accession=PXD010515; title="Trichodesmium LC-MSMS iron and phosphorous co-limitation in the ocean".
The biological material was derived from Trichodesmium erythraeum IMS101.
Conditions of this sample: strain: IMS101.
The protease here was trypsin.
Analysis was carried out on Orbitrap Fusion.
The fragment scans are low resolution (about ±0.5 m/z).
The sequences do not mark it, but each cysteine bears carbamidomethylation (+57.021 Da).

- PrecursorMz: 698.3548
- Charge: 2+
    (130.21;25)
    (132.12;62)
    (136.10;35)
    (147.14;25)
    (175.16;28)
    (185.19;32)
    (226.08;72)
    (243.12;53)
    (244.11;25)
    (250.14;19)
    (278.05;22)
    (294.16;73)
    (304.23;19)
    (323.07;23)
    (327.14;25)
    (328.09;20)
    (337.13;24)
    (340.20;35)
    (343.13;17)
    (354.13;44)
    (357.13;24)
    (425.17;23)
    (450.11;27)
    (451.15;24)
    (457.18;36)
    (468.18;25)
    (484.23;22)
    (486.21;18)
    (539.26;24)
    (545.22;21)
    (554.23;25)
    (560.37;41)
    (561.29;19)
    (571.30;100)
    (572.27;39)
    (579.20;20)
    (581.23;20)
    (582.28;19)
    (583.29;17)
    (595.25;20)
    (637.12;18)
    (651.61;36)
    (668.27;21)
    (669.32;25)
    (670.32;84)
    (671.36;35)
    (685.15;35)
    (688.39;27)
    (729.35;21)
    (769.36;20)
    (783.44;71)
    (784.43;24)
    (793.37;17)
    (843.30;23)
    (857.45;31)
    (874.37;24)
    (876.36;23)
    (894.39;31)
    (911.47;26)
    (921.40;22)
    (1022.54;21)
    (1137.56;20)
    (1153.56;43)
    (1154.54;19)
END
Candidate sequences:
1. NQNQQLVNYFK (0.99)
Calculated mass: 1394.6943 Da
Matched intensity: 44%
Species: Trichodesmium erythraeum
Measured neutral mass: 1394.695 Da
Stretches of unproven order: N1-Q2
Peak assignments: 147.14 (y1), 294.16 (y2), 457.18 (y3), 571.30 (y4), 670.32 (y5), 783.44 (y6), 911.47 (y7), 1153.56 (y9), 243.12 (b2), 357.13 (b3), 554.23 (y4-17), 1022.54 (y8-17), 226.08 (b2-17), 468.18 (b4-17), 595.25 (b5-18), 921.40 (b8-18), 136.10 (Y immonium), 572.27 (y4 13C), 671.36 (y5 13C), 784.43 (y6 13C), 1154.54 (y9 13C)